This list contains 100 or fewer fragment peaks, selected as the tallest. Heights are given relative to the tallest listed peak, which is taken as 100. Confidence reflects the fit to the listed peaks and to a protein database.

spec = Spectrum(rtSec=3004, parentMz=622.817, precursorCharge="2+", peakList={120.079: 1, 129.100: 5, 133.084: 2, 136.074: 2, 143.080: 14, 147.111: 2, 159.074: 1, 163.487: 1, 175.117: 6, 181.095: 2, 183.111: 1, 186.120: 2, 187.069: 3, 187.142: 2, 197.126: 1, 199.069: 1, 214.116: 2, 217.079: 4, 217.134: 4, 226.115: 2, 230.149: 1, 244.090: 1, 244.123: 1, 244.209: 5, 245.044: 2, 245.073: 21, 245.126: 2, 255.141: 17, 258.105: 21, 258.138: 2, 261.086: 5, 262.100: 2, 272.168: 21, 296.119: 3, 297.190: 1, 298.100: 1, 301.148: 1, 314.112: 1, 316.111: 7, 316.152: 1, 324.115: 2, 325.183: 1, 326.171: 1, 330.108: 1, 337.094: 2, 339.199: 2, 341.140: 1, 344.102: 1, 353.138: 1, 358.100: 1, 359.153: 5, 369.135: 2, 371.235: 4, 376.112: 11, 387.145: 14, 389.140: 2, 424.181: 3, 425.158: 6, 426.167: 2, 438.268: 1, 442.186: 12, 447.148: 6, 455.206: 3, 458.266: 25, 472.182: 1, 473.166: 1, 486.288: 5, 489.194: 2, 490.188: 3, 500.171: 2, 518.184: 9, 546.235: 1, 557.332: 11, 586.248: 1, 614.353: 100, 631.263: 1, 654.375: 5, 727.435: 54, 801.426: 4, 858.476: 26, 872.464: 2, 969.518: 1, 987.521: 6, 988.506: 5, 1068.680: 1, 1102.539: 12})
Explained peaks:
ion	m/z
y_1	175.117
y_2	272.168
y_3	371.235
y_4	458.266
y_5	557.332
y_6	614.353
y_7	727.435
y_8	858.476
y_9	987.521
y_10	1102.539
b_2	143.080
b_3	258.105
b_4	387.145
b_5	518.184
b_6	631.263
y_2-17	255.141
b_4-18	369.135
b_5-18	500.171
a_4	359.153
a_5	490.188
int AD-28	159.074
int AD	187.069
int VP	197.126
int DE-28	217.079
int MI-28	217.134
int DE	245.073
int MI	245.126
int EM	261.086
int ADE-18	298.100
int ADE	316.111
int DEM-18	358.100
int DEM	376.112
int ADEM	447.148
int DEMI	489.194
Peptide: AADEMIGVSVPR
Probability: 99%
Close rivals: n/a
Modified residues: none
Molecular formula: C52H89N15O18S
Explained intensity: 78%
Cleavages seen: 10 of 11
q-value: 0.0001
Precursor neutral mass: 1243.619 Da

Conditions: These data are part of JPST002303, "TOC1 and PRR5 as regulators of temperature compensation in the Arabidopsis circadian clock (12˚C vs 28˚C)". The specimen is from Arabidopsis thaliana. Digestion enzyme: trypsin. MS2 spectra: HCD, acquired on Orbitrap Exploris 480.